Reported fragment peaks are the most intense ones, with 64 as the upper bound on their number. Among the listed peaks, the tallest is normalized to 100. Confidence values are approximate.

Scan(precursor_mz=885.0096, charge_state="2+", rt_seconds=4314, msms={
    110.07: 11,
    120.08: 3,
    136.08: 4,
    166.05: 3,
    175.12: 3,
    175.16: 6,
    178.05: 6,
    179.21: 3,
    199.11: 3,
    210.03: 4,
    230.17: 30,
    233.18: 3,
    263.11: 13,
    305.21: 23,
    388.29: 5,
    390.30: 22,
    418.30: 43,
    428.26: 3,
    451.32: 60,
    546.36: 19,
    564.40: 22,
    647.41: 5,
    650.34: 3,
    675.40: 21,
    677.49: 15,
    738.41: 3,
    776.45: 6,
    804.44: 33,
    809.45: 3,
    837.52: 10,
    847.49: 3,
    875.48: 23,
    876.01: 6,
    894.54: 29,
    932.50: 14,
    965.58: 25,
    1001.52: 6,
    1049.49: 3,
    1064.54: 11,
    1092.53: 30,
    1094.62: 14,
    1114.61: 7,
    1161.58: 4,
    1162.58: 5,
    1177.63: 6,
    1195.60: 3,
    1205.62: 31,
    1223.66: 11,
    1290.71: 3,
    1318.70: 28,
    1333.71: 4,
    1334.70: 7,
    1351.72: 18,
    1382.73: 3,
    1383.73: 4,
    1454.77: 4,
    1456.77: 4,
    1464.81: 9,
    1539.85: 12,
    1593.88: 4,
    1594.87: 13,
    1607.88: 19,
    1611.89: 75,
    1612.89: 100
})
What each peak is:
y1+ 451.32
y2+ 564.40
y3+ 677.49
y4+ 837.52
y5+ 894.54
y6+ 965.58
y7+ 1094.62
y8+ 1223.66
y9+ 1351.72
b1+ 418.30
b2+ 546.36
b3+ 675.40
b4+ 804.44
b5+ 875.48
b6+ 932.50
b7+ 1092.53
b8+ 1205.62
b9+ 1318.70
y9-H2O+ 1333.71
y9-NH3+ 1334.70
a1+ 390.30
a3+ 647.41
a4+ 776.45
a5+ 847.49
a7+ 1064.54
a8+ 1177.63
a9+ 1290.71
precursor-H2O++ 876.01
cleaved tag 305.21
Rank 1: (+304.21)-IQEEAGC(+57.02)LIK(+304.21) [99%]
Modifications: a TMTpro tag on the N-terminus, carbamidomethylation on C7 and a TMTpro tag on K10
Chemical formula: C65[13C]14H135N15[15N]4O23S
Calculated mass: 1768.0050 Da
Precursor mass error: -0.2 ppm
Intensity explained: 58%
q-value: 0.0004

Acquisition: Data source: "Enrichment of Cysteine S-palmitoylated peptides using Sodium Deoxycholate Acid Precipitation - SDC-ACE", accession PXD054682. The study covers Acyrthosiphon pisum and Mus musculus. The digesting enzyme was trypsin. Fragmentation used: HCD.